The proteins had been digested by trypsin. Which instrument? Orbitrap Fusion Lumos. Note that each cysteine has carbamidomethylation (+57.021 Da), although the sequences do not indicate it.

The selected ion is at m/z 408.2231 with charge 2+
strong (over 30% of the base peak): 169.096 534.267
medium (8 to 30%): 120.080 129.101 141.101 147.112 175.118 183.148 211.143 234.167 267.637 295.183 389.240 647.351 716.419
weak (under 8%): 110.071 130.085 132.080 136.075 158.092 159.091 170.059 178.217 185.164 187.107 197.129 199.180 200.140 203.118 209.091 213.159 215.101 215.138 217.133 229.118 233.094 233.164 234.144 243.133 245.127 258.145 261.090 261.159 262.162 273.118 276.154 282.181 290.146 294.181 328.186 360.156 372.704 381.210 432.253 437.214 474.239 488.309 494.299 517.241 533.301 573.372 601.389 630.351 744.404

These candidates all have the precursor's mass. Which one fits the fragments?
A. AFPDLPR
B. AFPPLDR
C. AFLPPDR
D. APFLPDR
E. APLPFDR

E, peptide APLPFDR.

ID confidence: 0.99
Peaks accounted for: 534.267 [y4], 169.096 [b2], 141.101 [a2], 183.148 [int. PL-CO], 647.351 [y5], 175.118 [y1], 267.637 [y4²⁺], 120.080 [F immonium], 211.143 [int. PL], 744.404 [y6], 437.214 [y3], 517.241 [y4-NH3], 282.181 [b3], 217.133 [int. PF-CO], 158.092 [y1-NH3], 290.146 [y2], 273.118 [y2-NH3], 372.704 [y6²⁺], 360.156 [int. PFD], 245.127 [int. PF]